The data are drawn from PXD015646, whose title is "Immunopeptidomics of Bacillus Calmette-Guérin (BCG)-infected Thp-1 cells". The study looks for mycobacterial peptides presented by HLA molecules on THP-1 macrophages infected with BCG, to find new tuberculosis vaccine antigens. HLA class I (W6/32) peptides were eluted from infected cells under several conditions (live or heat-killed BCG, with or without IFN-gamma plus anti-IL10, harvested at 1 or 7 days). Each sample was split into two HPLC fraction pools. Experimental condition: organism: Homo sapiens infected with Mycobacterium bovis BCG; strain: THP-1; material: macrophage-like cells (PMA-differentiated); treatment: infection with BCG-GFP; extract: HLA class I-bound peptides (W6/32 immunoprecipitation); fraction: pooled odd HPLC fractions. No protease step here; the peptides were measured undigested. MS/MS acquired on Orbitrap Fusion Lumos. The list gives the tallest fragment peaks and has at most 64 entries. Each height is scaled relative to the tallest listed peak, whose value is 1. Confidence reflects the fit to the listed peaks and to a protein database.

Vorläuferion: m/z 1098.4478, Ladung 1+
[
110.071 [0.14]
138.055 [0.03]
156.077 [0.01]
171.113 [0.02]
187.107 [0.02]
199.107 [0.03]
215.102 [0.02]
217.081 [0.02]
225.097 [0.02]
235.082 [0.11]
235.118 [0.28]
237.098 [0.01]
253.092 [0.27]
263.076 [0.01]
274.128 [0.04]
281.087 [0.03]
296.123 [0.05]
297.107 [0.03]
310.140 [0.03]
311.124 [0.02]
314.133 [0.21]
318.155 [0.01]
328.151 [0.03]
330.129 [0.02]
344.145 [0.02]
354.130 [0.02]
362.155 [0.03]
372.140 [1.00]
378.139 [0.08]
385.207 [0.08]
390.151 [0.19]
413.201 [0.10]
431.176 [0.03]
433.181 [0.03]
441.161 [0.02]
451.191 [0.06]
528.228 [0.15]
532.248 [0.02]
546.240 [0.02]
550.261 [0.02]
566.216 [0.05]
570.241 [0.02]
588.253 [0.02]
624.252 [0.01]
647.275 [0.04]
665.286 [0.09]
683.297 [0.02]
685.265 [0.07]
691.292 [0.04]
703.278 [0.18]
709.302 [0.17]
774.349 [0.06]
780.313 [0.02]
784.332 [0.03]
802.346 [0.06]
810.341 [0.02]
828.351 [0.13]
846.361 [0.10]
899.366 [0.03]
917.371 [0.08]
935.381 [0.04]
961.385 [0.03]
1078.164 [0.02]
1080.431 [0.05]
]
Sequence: HDHPTDVDY 0.99
Chemical formula: C47H63N13O18; Precursor error: -0.8 ppm; Share of listed intensity explained: 51%; Backbone bonds with an ion: 7 of 8; From protein: Pescadillo homolog (PES1, O00541); Location: 209-217; Observed mass: 1097.441 Da; Residues whose order the peaks leave open: P4-T5
Identified fragments:
mz,ion
297.107,y2
709.302,y6
846.361,y7
961.385,y8
253.092,b2
390.151,b3
588.253,b5
703.278,b6
802.346,b7
917.371,b8
691.292,y6-H2O
828.351,y7-H2O
570.241,b5-H2O
685.265,b6-H2O
784.332,b7-H2O
899.366,b8-H2O
225.097,a2
362.155,a3
774.349,a7
1080.431,parent-H2O
296.123,PTD-H2O internal
314.133,PTD internal
330.129,DVD internal
413.201,PTDV internal
431.176,TDVD internal
451.191,DHPT internal
528.228,PTDVD internal
110.071,imm H